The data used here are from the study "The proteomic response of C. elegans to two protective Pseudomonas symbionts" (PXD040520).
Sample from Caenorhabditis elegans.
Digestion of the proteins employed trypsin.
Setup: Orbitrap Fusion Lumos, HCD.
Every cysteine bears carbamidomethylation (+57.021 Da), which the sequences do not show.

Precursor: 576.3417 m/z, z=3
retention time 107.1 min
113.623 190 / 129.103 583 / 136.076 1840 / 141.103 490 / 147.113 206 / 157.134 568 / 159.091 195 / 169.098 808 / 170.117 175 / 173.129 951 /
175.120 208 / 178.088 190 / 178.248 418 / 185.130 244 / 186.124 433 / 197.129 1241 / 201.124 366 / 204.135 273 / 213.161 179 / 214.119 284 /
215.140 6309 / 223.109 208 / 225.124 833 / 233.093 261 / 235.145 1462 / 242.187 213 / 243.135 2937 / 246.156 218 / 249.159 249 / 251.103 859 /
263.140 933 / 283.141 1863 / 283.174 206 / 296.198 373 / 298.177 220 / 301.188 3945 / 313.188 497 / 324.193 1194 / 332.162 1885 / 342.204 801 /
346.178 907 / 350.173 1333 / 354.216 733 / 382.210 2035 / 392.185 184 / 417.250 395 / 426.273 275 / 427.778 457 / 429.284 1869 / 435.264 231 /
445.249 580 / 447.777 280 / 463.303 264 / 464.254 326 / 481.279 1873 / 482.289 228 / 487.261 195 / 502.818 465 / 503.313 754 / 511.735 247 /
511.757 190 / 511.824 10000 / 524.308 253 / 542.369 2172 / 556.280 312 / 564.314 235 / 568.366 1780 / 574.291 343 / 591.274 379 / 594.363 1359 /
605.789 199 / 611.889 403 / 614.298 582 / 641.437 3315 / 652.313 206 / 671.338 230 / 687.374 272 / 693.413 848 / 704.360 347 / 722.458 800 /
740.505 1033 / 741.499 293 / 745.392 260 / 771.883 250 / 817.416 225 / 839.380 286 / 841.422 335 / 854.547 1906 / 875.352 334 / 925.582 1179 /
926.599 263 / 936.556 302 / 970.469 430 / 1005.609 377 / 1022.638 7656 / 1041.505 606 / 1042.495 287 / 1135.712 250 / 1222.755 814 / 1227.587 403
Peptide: EIVYSIPANVVIKPGK (very high, 99%)
Elemental formula: C81H135N19O22; Precursor error: +0.2 ppm; Taxon: Caenorhabditis elegans
Assigned peaks:
- 147.113: y1
- 204.135: y2
- 301.188: y3
- 429.284: y4
- 542.369: y5
- 641.437: y6
- 740.505: y7
- 854.547: y8
- 427.778: y8 2+
- 925.582: y9
- 1022.638: y10
- 511.824: y10 2+
- 568.366: y11 2+
- 1222.755: y12
- 693.413: y13 2+
- 243.135: b2
- 342.204: b3
- 129.103: y1-H2O
- 186.124: y2-H2O
- 1005.609: y10-NH3
- 503.313: y10-NH3 2+
- 225.124: b2-H2O
- 324.193: b3-H2O
- 487.261: b4-H2O
- 574.291: b5-H2O
- 687.374: b6-H2O
- 215.140: a2
- 141.103: PA-CO internal
- 169.098: PA internal
- 173.129: SI-CO internal
- 201.124: SI internal
- 213.161: IV internal
- 214.119: NV internal
- 223.109: YS-CO internal
- 233.093: YS-H2O internal
- 235.145: VY-CO internal
- 242.187: IK internal
- 251.103: YS internal
- 263.140: VY internal
- 283.141: PAN internal
- 298.177: SIP internal
- 313.188: NVV internal
- 332.162: VYS-H2O internal
- 350.173: VYS internal
- 382.210: PANV internal
- 426.273: NVVI internal
- 481.279: PANVV internal
- 594.363: PANVVI internal
- 136.076: imm(Y)